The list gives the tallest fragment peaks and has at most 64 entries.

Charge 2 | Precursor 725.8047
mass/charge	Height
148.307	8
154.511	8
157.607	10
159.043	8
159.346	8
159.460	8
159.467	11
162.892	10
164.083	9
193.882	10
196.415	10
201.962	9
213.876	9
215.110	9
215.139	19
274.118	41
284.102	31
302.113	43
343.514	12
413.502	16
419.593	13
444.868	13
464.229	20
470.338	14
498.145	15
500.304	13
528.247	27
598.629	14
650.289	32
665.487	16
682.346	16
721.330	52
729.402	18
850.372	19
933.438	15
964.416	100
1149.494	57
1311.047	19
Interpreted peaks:
m/z 464.229: y4
m/z 650.289: y6
m/z 721.330: y7
m/z 850.372: y8
m/z 964.416: y9
m/z 1149.494: y11
m/z 302.113: b2
m/z 284.102: b2-18
m/z 274.118: a2
Rank 1: DWGQNEAADAMSR (0.99)
Calculated mass: 1449.5943 Da
Precursor mass error: +0.4 ppm
Explained intensity: 52%
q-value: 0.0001
From protein: DNA-directed RNA polymerase subunit (Polr3a, B2RXC6)
Location: 670-682
Taxon: Mus musculus
Residues whose order the peaks leave open: D1-W2, G3-Q4, A8-D9, A10-R13

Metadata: The material is from Mus musculus. Experimental condition: material: RNA pull-down eluate from differentiated neuronal cell lysate; extract: desthiobiotinylated RNA affinity purification. Enzymatic digestion was performed using trypsin. Measured on Q Exactive HF. Fragment m/z values are singly charged equivalents where a charge could be assigned, and as recorded otherwise.